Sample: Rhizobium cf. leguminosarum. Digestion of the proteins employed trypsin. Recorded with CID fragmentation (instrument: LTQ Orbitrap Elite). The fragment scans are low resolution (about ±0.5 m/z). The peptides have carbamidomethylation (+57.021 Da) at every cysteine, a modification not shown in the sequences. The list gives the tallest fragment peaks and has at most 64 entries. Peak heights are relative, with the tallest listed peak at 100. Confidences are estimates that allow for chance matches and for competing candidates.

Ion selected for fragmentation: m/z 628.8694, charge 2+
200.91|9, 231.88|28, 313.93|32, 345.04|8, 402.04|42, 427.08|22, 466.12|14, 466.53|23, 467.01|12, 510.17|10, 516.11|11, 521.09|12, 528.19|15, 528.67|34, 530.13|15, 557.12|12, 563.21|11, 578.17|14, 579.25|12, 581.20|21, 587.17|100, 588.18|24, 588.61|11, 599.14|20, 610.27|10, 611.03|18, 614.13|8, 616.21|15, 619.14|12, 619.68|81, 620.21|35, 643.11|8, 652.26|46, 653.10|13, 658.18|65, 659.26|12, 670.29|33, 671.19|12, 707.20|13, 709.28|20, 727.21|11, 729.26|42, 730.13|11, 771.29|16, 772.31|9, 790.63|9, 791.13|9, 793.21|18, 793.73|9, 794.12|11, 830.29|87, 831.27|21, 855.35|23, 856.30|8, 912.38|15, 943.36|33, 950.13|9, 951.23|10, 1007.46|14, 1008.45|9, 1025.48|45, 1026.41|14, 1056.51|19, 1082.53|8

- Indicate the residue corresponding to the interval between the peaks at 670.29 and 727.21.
  The gap amounts to 56.92; the matching residue is glycine (G) at residue mass 57.02.

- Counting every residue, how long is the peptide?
  The peptide has 13 residues.

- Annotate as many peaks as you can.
  200.91 b2 | 231.88 y2 | 313.93 b3 | 345.04 y3 | 402.04 y4 | 427.08 b4 | 510.17 b5-H2O | 528.19 b5 | 528.67 y11^2 | 530.13 y5 | 578.17 y12^2 | 581.20 b6-H2O | 587.17 y6 | 588.18 y6 iso1 | 599.14 b6 | 619.68 p-H2O^2 | 652.26 b7-H2O | 653.10 b7-H2O iso1 | 658.18 y7 | 659.26 y7 iso1 | 670.29 b7 | 671.19 b7 iso1 | 709.28 b8-H2O | 727.21 b8 | 729.26 y8 | 730.13 y8 iso1 | 830.29 y9 | 831.27 y9 iso1 | 855.35 b9 | 856.30 b9 iso1 | 912.38 b10 | 943.36 y10 | 1007.46 b11-H2O | 1025.48 b11 | 1026.41 b11 iso1 | 1056.51 y11 | 1082.53 b12

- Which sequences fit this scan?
  TVLITAAGQGIGR, 99%

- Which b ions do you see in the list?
  b2, b3, b4, b5, b6, b7, b8, b9, b10, b11 and b12.

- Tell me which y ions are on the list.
  y2, y3, y4, y5, y6, y7, y8, y9, y10, y11 and y12.

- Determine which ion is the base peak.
  The ion y6 accounts for m/z 587.17: the last 6 residues (GQGIGR), charge 1+.